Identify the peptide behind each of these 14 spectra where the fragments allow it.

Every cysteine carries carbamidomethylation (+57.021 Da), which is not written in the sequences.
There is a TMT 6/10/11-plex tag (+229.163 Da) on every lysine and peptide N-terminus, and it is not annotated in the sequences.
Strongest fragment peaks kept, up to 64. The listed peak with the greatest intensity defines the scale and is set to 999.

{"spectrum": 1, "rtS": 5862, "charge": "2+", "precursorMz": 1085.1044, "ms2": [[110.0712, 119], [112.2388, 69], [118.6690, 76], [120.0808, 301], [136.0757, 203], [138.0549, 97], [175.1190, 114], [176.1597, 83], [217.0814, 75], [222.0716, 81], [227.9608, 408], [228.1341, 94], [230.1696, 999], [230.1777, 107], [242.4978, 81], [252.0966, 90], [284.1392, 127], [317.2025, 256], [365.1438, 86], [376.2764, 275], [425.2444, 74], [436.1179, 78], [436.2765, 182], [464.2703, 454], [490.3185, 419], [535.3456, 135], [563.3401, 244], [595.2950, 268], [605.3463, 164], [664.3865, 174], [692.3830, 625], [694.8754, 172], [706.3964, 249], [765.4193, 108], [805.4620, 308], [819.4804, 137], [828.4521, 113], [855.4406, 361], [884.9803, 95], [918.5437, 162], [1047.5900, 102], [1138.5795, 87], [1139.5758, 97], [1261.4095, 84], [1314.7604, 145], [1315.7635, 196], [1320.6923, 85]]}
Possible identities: {"SFVEYPWLLSLDNK": 0.99}
Mods: only the fixed ones
Calculated mass: 2168.1923 Da
Protein match: Transcription termination factor, mitochondrial (mTTF, Q9V3F3)
Fragment assignments: 230.17 = cleaved tag, 692.38 = b4, 464.27 = b2, 490.32 = y2, 855.44 = b5, 805.46 = y5, 120.08 = immonium F, 376.28 = y1, 317.20 = b1, 563.34 = b3, 136.08 = immonium Y, 1315.76 = y9 isotope, 436.28 = a2, 664.39 = a4, 605.35 = y3, 918.54 = y6, 1314.76 = y9, 535.35 = a3, 284.14 = internal-PW, 1139.58 = b7 isotope, 1138.58 = b7

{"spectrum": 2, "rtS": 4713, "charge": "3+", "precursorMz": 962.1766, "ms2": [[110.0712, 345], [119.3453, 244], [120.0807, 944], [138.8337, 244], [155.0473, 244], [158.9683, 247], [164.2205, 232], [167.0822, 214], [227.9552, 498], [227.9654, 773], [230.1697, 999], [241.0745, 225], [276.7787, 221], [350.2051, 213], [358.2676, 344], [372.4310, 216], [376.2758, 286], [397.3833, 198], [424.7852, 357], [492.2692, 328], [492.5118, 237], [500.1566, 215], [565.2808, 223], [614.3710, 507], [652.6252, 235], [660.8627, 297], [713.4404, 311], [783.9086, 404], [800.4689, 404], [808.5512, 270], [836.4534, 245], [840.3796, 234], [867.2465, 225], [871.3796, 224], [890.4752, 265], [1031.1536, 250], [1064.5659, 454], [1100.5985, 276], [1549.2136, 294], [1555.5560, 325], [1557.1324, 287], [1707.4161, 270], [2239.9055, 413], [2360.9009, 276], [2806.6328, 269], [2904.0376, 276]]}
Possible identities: {"GVLDVSNSFAVPFDEDDKDK": 0.90}
Mods: only the fixed ones
Calculated mass: 2883.5111 Da
Protein match: 26S proteasome non-ATPase regulatory subunit 7 (Rpn8, P26270)
Fragment assignments: 230.17 = cleaved tag, 120.08 = immonium F, 614.37 = b4, 800.47 = b6, 783.91 = y9++, 424.79 = y3++, 358.27 = a2, 713.44 = b5, 376.28 = y1

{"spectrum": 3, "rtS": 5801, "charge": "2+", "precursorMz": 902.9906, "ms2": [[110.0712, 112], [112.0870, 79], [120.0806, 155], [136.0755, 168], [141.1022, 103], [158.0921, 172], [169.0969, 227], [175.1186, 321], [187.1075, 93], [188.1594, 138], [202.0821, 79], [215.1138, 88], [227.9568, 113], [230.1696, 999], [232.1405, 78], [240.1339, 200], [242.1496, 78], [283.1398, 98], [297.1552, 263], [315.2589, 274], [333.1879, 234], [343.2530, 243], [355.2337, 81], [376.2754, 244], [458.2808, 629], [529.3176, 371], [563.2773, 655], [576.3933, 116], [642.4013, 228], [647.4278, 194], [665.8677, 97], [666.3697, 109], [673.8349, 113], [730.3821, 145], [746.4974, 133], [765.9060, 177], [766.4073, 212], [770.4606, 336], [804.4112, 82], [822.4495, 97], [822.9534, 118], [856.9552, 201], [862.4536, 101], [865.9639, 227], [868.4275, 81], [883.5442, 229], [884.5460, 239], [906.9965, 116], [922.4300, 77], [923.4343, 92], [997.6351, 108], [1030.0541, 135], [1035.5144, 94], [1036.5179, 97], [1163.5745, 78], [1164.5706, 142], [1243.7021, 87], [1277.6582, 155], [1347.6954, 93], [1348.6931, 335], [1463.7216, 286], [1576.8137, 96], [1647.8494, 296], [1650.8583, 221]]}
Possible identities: {"IDAIQLIMDTETGR": 0.99}
Mods: only the fixed ones
Calculated mass: 1803.9603 Da
Protein match: Caper, isoform A (Caper, Q9VM49)
Fragment assignments: 230.17 = cleaved tag, 563.28 = y5, 458.28 = b2, 529.32 = b3, 770.46 = b5, 175.12 = y1, 315.26 = a1, 343.25 = b1, 884.55 = b6 isotope, 333.19 = y3, 883.54 = b6, 642.40 = b4, 158.09 = y1-NH3, 1036.52 = y9 isotope, 1035.51 = y9, 1347.70 = y12, 215.11 = y2-NH3, 355.23 = internal-IQL, 112.09 = immonium R-NH3, 1163.57 = y10, 232.14 = y2, 922.43 = y8

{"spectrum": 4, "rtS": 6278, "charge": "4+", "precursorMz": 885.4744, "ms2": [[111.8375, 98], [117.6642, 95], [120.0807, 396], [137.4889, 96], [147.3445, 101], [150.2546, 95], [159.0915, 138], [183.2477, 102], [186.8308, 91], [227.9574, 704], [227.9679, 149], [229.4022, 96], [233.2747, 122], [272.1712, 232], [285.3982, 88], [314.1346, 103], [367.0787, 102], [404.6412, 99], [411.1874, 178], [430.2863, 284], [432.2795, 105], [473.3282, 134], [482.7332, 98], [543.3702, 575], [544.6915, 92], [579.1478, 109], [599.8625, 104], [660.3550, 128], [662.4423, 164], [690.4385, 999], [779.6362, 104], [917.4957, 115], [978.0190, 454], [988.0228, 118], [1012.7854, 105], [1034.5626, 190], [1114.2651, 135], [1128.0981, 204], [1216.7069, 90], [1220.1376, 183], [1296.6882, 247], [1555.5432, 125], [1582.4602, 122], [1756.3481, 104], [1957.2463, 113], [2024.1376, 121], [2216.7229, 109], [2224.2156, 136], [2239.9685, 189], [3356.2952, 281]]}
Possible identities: {"TVLFPPTDANGEIPELYRPAEWLSEVIPR": 0.90}
Mods: only the fixed ones
Calculated mass: 3537.8711 Da
Protein match: BRWD3 (BRWD3, Q9VC96)
Fragment assignments: 690.44 = b4, 543.37 = b3, 978.02 = y16++, 120.08 = immonium F, 430.29 = b2, 1296.69 = y11, 272.17 = y2, 1034.56 = y17++, 1220.14 = y21++, 411.19 = internal-PPTD, 662.44 = a4, 159.09 = immonium W, 314.13 = internal-PTD

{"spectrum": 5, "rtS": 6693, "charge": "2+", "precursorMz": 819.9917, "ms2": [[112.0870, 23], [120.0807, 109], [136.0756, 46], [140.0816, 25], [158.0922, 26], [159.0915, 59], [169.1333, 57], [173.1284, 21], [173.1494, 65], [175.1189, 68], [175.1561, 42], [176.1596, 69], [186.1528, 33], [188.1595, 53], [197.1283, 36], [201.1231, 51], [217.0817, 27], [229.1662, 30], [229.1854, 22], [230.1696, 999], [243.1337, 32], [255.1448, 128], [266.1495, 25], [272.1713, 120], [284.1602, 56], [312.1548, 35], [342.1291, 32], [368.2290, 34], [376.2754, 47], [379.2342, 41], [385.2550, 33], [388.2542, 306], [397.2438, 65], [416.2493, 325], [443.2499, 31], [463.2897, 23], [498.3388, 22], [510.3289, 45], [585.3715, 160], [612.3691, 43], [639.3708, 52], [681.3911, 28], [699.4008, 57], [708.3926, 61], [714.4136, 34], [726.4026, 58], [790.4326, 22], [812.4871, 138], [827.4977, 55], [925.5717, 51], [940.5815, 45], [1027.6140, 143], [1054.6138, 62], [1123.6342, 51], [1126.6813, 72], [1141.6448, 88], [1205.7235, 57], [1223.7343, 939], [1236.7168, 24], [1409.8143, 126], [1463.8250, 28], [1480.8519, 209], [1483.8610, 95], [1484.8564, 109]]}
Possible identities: {"WPVSLLESILPR": 0.99}
Mods: only the fixed ones
Calculated mass: 1637.9708 Da
Protein match: Glycogen phosphorylase (Glyp, Q9XTL9)
Fragment assignments: 230.17 = cleaved tag, 1223.73 = y11, 416.25 = b1, 388.25 = a1, 585.37 = y5, 1027.61 = y9, 812.49 = b5, 255.14 = y2-NH3, 272.17 = y2, 1141.64 = b8, 1126.68 = y10, 175.12 = y1, 397.24 = internal-PVSL, 1054.61 = b7, 159.09 = immonium W, 1205.72 = y11-H2O, 699.40 = b4, 169.13 = internal-PV-CO, 284.16 = internal-PVS, 827.50 = y7, 639.37 = internal-PVSLLE, 925.57 = b6, 201.12 = internal-SL, 1123.63 = b8-H2O, 510.33 = internal-PVSLL, 940.58 = y8, 612.37 = b3, 197.13 = internal-PV, 714.41 = y6, 368.23 = y3-NH3, 385.26 = y3, 243.13 = internal-LE, 443.25 = internal-SLLE, 681.39 = b4-H2O, 217.08 = internal-ES, 158.09 = y1-NH3, 266.15 = internal-PVS-H2O, 1236.72 = b9-H2O, 112.09 = immonium R-NH3, 498.34 = y4, 173.13 = internal-SL-CO

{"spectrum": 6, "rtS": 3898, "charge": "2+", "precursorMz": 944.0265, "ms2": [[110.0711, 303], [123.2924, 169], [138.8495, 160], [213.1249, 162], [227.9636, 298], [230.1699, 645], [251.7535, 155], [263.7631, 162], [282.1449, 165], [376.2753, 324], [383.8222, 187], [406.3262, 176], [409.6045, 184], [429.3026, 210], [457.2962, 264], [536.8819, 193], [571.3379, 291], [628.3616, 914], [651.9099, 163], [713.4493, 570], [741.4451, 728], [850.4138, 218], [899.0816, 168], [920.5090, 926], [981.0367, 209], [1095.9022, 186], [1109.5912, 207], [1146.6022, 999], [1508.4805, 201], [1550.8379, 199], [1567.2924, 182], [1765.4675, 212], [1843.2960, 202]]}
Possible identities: {"NLNGIPEPLSSCK": 0.85}
Mods: only the fixed ones
Calculated mass: 1886.0337 Da
Fragment assignments: 1146.60 = y8, 920.51 = y6, 628.36 = b4, 741.45 = b5, 230.17 = cleaved tag, 713.45 = a5, 376.28 = y1, 571.34 = b3, 457.30 = b2, 429.30 = a2

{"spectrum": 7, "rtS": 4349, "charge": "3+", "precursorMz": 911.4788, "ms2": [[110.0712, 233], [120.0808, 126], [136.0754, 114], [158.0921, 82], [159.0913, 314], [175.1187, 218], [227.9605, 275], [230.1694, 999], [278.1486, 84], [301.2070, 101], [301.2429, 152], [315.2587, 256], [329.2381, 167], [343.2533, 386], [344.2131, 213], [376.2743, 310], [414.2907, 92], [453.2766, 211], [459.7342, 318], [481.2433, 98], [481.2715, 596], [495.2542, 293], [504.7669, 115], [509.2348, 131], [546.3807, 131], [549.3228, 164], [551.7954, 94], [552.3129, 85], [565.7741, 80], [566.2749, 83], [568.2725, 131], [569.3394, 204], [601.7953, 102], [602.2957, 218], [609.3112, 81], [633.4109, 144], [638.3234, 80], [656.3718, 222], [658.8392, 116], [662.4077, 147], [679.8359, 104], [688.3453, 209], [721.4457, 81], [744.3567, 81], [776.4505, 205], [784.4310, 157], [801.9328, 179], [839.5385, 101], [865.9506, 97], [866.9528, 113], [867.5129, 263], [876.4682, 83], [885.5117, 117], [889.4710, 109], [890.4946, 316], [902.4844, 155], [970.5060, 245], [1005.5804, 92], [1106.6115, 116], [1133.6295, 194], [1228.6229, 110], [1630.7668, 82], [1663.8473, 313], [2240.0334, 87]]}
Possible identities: unassigned

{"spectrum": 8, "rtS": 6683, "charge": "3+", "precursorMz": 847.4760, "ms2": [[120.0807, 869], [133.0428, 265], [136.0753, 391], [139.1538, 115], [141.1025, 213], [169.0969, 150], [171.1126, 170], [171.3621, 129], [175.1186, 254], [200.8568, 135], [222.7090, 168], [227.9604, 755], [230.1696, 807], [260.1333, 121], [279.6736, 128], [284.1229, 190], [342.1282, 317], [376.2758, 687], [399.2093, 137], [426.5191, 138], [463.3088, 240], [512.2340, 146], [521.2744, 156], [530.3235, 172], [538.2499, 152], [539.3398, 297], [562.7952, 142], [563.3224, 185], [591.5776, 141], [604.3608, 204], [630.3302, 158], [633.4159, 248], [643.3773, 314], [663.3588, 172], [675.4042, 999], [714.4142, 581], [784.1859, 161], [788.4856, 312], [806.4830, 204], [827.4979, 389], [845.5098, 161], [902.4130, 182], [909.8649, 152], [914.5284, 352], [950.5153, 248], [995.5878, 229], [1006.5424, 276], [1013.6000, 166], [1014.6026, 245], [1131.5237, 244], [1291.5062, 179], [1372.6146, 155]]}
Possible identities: {"WLNALVSIPADLDADLNNK": 0.85}
Mods: only the fixed ones
Calculated mass: 2539.4052 Da
Fragment assignments: 230.17 = cleaved tag, 376.28 = y1, 714.41 = b4, 827.50 = b5, 643.38 = b3, 1006.54 = y17++, 995.59 = b7-H2O, 604.36 = y3, 284.12 = internal-PAD, 1013.60 = b7, 512.23 = internal-PADLD

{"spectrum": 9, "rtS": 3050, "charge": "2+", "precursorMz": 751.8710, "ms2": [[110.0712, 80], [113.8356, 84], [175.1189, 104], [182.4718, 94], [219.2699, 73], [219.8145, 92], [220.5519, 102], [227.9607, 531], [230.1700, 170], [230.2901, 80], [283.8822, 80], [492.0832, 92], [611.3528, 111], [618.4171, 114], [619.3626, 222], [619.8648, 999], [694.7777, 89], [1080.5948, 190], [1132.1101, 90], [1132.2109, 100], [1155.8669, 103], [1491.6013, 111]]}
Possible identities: no peptide assigned

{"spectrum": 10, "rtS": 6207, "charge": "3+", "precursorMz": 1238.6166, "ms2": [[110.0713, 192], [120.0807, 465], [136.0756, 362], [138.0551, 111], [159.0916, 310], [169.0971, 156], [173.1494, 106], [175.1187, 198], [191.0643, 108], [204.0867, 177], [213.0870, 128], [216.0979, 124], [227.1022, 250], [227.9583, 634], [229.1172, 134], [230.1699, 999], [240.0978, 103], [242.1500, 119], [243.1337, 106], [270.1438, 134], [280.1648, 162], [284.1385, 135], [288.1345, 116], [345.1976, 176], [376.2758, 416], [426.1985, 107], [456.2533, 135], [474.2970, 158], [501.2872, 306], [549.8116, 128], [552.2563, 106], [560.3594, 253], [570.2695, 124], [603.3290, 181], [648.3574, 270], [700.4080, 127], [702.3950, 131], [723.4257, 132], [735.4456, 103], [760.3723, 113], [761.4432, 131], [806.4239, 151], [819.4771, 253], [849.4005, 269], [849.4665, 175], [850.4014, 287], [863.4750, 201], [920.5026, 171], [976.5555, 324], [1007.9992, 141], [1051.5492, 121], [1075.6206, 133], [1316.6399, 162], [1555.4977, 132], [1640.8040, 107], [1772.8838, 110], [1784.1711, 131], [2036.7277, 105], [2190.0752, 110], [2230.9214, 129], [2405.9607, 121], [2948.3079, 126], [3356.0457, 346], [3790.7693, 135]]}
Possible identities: unassigned

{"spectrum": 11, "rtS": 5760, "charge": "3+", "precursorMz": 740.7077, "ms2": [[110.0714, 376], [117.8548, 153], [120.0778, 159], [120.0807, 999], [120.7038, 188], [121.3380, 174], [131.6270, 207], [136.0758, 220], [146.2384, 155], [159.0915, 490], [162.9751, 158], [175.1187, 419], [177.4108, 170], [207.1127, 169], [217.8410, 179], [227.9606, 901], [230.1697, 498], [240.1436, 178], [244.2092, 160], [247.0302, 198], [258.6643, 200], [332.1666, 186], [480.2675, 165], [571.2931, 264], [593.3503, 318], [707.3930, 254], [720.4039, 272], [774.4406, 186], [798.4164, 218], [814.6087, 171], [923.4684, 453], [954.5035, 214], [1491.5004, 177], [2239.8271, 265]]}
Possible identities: {"YSINSEVDESFFAIVDR": 0.90}
Mods: only the fixed ones
Calculated mass: 2219.0949 Da
Protein match: Nuclear pore membrane glycoprotein 210 (Gp210, A1Z6H7)
Fragment assignments: 120.08 = immonium F, 230.17 = cleaved tag, 923.47 = b6, 175.12 = y1, 593.35 = b3, 720.40 = y6, 707.39 = b4, 136.08 = immonium Y, 954.50 = y8, 480.27 = b2

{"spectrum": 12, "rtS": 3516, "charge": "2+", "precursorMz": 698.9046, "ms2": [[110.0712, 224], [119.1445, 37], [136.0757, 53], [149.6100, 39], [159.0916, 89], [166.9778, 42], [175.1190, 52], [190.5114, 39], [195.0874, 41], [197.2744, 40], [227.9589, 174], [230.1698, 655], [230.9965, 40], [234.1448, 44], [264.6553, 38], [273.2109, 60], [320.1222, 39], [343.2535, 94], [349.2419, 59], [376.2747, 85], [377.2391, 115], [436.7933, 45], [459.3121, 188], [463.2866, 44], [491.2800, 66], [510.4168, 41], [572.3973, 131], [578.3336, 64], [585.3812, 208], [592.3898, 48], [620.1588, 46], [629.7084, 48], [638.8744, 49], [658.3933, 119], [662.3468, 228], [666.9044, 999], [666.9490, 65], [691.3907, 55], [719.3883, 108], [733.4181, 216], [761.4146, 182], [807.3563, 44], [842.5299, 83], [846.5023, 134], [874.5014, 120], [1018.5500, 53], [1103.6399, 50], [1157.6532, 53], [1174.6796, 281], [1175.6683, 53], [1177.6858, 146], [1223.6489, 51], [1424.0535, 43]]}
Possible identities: {"FNGNVIM(+15.99)K": 0.85}
Mods: oxidation on M7
Calculated mass: 1395.7950 Da
Fragment assignments: 666.90 = p-CH4SO++, 230.17 = cleaved tag, 662.35 = b4, 733.42 = a5, 459.31 = y2-CH4SO, 761.41 = b5, 846.50 = a6, 572.40 = y3-CH4SO, 874.50 = b6, 377.24 = b1, 376.27 = y1, 842.53 = y6-CH4SO, 491.28 = b2, 349.24 = a1, 463.29 = a2

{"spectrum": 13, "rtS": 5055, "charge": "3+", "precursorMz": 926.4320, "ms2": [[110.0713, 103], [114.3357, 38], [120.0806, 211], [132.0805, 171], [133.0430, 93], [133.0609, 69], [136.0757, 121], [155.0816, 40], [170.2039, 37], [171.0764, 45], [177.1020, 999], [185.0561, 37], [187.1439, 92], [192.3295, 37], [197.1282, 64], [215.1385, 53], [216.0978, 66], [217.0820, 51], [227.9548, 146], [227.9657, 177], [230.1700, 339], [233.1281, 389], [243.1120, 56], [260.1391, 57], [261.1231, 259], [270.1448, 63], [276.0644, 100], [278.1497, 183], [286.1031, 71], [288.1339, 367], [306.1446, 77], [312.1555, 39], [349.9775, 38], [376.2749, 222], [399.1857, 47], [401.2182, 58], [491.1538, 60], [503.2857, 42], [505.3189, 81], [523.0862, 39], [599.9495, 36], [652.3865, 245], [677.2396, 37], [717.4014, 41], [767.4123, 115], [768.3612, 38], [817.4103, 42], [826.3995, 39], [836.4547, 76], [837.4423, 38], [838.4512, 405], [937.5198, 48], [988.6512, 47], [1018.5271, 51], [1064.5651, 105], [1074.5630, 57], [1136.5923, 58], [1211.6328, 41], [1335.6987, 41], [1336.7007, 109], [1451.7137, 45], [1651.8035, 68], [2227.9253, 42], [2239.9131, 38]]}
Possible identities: no confident match

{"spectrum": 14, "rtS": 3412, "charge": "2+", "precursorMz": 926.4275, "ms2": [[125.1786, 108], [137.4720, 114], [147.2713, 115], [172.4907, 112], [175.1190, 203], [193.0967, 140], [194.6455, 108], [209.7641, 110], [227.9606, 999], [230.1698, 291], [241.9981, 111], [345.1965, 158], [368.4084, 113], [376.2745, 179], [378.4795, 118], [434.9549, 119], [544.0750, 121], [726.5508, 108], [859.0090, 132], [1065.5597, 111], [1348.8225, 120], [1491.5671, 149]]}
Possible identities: unidentified

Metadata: The specimen is from Drosophila melanogaster. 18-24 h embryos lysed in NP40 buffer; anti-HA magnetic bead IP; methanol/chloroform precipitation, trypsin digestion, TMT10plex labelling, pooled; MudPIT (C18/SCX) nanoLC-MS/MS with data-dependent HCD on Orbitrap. Conditions of this sample: material: embryos; time: 18-24 h after egg laying; extract: anti-HA immunoprecipitation; mixed conditions: BRWD3-HA IP and Oregon-R control IP, 3 replicates each. Digest: trypsin. Recorded with HCD fragmentation (instrument: Orbitrap Fusion).